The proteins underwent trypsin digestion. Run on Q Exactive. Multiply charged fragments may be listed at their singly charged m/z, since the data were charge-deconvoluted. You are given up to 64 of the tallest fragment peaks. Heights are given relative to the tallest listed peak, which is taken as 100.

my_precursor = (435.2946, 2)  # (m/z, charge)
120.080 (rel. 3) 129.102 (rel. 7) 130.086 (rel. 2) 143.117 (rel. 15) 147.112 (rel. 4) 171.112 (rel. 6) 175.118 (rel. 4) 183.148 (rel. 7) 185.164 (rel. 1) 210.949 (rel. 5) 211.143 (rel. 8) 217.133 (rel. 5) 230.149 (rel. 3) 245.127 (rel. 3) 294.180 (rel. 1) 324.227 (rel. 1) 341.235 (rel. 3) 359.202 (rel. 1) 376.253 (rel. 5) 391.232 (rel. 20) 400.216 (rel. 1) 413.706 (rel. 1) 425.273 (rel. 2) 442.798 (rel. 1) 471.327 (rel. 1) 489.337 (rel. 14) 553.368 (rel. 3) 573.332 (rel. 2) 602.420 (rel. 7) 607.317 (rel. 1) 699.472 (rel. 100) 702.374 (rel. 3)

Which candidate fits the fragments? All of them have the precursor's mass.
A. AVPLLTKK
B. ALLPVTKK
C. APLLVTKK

A, namely AVPLLTKK.

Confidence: secure
Peak labels:
y1	147.112
y3	376.253
y4	489.337
y5	602.420
y6	699.472
b2	171.112
y1-H2O	129.102
y1-NH3	130.086
y4-H2O	471.327
y6-H2O^2	341.235
a2	143.117
int PL-CO	183.148
int PL	211.143
int TK	230.149
int PLL	324.227
int PLLT	425.273
int PLLTK	553.368